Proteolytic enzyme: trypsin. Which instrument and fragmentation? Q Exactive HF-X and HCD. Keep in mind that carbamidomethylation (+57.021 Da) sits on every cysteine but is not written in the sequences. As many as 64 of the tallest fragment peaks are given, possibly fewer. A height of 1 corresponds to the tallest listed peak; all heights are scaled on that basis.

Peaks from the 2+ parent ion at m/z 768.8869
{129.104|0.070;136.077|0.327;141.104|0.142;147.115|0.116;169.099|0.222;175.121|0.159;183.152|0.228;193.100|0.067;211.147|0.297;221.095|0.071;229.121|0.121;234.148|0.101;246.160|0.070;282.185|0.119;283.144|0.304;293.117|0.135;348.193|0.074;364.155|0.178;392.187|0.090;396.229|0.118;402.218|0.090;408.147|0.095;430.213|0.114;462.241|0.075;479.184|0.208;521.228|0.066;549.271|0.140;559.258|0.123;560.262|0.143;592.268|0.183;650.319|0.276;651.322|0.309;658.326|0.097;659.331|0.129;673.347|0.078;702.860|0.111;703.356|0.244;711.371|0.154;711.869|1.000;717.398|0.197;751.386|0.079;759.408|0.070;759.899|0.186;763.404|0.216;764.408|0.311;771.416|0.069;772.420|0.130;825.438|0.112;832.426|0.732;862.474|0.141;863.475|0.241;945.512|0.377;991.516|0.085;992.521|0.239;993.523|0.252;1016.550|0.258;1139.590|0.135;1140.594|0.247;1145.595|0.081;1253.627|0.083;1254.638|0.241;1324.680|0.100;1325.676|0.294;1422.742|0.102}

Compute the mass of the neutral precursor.
1535.759 Da; that is (m/z − 1.00728) times 2.

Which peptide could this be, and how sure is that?
IDYEAIN[+0.9840]GLATEAR (prob. 99%)

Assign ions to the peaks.
136.077 (imm. Y); 175.121 (y1); 229.121 (b2); 246.160 (y2); 364.155 (internal-YEA); 392.187 (b3); 408.147 (internal-DYE); 479.184 (internal-DYEA); 521.228 (b4); 592.268 (b5); 717.398 (y7); 832.426 (y8); 945.512 (y9); 1016.550 (y10); 1145.595 (y11)